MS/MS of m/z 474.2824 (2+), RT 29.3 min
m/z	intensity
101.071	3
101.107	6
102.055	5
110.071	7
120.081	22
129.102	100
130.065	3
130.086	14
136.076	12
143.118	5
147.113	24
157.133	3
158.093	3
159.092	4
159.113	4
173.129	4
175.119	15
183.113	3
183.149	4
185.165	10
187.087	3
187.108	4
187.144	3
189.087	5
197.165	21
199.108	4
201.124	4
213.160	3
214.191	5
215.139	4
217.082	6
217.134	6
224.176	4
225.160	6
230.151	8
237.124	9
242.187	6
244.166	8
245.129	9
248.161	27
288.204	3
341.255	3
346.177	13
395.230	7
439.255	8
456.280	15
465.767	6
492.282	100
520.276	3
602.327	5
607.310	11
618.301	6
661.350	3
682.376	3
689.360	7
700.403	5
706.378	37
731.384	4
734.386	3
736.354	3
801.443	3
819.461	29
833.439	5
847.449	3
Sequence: KIVDPFTK
Conf.: secure
Other candidates: n/a
PTMs: none | Precursor mass error: +1.6 ppm | Matched intensity: 71% | Neutral mass: 946.550 Da | Order not fixed by the main ion series: none
Peaks accounted for:
  101.107 a1
  120.081 F immonium
  129.102 y1-H2O
  130.086 y1-NH3
  147.113 y1
  185.165 internal-IV-CO
  213.160 internal-IV
  214.191 a2
  217.134 internal-PF-CO
  224.176 b2-H2O
  225.160 b2-NH3
  230.151 y2-H2O
  242.187 b2
  245.129 internal-PF
  248.161 y2
  341.255 b3
  346.177 internal-PFT
  395.230 y3
  439.255 b4-NH3
  456.280 b4
  465.767 prec-NH3++
  492.282 y4
  607.310 y5
  700.403 b6
  706.378 y6
  819.461 y7

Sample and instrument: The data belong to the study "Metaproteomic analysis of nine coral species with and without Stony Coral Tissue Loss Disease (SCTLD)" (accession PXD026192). Recorded for this sample: organism: Meandrina meandrites; material: coral nubbin (tissue with skeleton). Proteins were subjected to digestion with trypsin. Instrument: Orbitrap Fusion Lumos.